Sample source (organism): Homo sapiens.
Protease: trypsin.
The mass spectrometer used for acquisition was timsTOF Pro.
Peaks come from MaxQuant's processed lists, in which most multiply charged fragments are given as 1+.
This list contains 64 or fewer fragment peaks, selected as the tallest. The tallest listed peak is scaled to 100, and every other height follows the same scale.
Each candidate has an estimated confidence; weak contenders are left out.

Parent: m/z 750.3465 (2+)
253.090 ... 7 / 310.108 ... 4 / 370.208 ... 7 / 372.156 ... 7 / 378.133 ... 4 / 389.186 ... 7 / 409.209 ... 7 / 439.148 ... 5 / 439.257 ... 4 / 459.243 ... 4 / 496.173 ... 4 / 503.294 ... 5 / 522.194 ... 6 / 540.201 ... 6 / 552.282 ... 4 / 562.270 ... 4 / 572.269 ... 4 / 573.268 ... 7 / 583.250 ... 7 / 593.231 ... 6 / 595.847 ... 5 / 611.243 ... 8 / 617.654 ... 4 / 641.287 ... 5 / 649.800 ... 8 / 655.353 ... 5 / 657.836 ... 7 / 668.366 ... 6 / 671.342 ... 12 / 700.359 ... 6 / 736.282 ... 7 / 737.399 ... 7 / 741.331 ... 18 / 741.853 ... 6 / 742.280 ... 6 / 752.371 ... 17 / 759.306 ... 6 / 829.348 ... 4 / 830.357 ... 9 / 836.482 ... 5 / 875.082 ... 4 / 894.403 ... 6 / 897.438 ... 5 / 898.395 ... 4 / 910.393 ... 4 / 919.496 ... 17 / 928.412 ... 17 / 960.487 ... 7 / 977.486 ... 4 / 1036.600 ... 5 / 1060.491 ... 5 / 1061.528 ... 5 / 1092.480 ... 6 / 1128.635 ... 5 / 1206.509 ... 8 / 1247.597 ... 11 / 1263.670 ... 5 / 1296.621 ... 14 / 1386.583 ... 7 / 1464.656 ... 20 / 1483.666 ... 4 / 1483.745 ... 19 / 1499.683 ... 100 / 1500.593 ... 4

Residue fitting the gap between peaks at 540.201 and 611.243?
A gap of 71.042 fits alanine (A), residue mass 71.037.

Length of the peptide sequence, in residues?
Its length is 13 residues.

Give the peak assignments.
y3 +DKF (409.21) | y4 +Y (572.27) | y5 +V (671.34) | y8 +AFA (960.49) | y9 +T (1061.53) | y11 +GE (1247.60) | b2 +DH (253.09) | b5 +GET (540.20) | b6 +A (611.24) | b8 +FA (829.35) | b9 +V (928.41) | b11 +YD (1206.51) | b5-H2O (522.19) | b6-H2O (593.23) | b9-H2O (910.39) | a6 (583.25) | parent-H2O++ (741.33) | parent (1499.68)

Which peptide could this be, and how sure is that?
DHGETAFAVYDKF 0.99

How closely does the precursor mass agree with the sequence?
Calculation gives m/z 750.3437, hence an error of +3.7 ppm.

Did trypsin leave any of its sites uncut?
1, after K12.

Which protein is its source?
Tenascin (TNC, P24821), residues 2078 to 2090.